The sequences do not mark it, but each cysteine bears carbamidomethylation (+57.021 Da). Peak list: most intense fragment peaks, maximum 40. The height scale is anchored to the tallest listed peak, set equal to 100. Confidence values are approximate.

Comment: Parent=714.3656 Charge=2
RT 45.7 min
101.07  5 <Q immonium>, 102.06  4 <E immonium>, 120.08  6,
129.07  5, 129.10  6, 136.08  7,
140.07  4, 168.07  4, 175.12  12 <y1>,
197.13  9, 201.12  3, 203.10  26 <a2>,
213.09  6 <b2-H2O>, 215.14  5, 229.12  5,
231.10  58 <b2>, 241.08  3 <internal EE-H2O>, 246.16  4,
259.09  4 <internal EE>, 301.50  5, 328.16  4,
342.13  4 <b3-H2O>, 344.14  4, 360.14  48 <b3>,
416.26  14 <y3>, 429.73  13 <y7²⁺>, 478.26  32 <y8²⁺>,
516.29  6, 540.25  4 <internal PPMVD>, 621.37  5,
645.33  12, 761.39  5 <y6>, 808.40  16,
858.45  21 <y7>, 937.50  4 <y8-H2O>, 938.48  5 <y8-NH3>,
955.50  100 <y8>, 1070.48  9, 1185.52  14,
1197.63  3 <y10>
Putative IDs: {"TEEIPPMVDQIR": "99%"}
PTMs: none; Bonds covered: 7 of 11; From protein: Gamma-aminobutyraldehyde dehydrogenase (OGH68_26705, A0ABY6ICG6); Residues: 104-115; Species: Streptomyces peucetius; Precursor neutral mass: 1426.717 Da; Residues whose order the peaks leave open: T1-E2, M7-D9, Q10-I11

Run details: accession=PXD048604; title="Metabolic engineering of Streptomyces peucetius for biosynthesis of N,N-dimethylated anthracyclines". The sample comes from Streptomyces peucetius subsp. caesius. Protein digestion was performed with trypsin. Fragmentation by HCD; spectra measured on Q Exactive HF.